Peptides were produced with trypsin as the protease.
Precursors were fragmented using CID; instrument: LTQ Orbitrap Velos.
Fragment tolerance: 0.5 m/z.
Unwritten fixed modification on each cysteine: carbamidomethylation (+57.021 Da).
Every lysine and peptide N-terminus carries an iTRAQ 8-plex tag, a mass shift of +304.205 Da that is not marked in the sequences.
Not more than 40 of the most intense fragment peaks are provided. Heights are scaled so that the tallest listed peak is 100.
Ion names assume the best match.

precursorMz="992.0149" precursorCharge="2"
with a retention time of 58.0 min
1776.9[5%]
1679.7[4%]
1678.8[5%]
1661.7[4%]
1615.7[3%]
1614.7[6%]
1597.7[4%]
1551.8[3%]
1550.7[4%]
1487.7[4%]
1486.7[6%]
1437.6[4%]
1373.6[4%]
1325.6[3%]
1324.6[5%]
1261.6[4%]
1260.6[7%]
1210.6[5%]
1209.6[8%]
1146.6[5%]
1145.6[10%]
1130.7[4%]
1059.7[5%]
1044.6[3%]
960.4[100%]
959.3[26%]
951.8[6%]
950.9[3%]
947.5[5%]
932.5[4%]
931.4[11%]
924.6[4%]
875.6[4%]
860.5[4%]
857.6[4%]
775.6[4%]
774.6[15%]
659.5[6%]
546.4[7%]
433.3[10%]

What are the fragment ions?
y7 at 924.6, y10 at 1209.6, y11 at 1324.6, y12 at 1437.6, y13 at 1550.7, b1 at 433.3, b3 at 659.5, b4 at 774.6, b5 at 875.6, b7 at 1059.7, b8 at 1130.7, b5-H2O at 857.6, b12-NH3 at 1678.8, a6 at 960.4, b4 isotope at 775.6, y10 isotope at 1210.6, y11 isotope at 1325.6, y13 isotope at 1551.8, b12-NH3 isotope at 1679.7

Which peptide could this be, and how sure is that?
  QLLDTIAACEEM[Oxidation]LR (prob. 99%)

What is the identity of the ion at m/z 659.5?
mz=659.5; ion=b3; description=the first 3 residues (QLL), charge 1+

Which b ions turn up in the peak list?
b1, b3, b4, b5, b7 and b8.

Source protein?
Similar to human chromosome 1 open reading frame 122 (C5h1orf122, A0ABK0LUK5, Rattus norvegicus), residues 144 to 157.

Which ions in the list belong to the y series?
y7, y10, y11, y12 and y13.